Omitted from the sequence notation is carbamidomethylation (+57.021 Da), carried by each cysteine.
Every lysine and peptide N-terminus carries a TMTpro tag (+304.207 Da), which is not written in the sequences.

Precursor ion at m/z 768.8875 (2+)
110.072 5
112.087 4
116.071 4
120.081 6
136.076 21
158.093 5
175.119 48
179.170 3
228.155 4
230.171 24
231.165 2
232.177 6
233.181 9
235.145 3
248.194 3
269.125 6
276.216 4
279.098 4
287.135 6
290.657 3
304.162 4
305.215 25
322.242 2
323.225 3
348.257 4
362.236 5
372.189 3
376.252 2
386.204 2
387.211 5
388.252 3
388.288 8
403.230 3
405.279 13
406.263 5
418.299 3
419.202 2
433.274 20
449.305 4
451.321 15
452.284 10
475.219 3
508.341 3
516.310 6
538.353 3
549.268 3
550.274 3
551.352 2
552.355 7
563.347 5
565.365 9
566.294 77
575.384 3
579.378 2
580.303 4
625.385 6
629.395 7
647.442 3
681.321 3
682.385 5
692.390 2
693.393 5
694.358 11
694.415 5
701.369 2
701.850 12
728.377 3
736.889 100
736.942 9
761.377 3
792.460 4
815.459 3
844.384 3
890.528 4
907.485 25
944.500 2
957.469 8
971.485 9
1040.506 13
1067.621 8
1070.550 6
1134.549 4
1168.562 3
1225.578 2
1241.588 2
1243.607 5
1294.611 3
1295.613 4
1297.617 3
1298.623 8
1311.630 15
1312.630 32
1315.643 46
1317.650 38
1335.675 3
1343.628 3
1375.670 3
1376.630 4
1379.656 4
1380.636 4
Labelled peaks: 112.087 [R-17 immonium], 136.076 [Y immonium], 158.093 [y1-17], 175.119 [y1], 287.135 [y2-17], 304.162 [y2], 305.215 [tag ion], 386.204 [y3-17], 403.230 [y3], 405.279 [a1], 433.274 [b1], 516.310 [b2-64], 549.268 [y4-17], 566.294 [y4], 629.395 [b3-64], 681.321 [y5], 693.393 [b3], 736.889 [prec-64^2], 792.460 [b4-64], 844.384 [y6], 907.485 [b5-64], 957.469 [y7], 971.485 [b5], 1040.506 [y8-64], 1070.550 [b6-64], 1134.549 [b6]
Match: QM(ox)LYDYVER
Probability: 99%
Monoisotopic mass: 1535.7615 Da
Mass error: -0.7 ppm
Matched intensity: 48%
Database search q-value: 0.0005
Source protein: DNA polymerase delta subunit 3 (POLD3, Q15054)
Precursor neutral mass: 1535.760 Da

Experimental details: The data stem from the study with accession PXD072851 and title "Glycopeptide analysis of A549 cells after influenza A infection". Sample details: organism: Homo sapiens; influenza A virus; strain: A549; material: cells; fraction: F14. The digest was prepared with trypsin. Fragment ions were generated by HCD.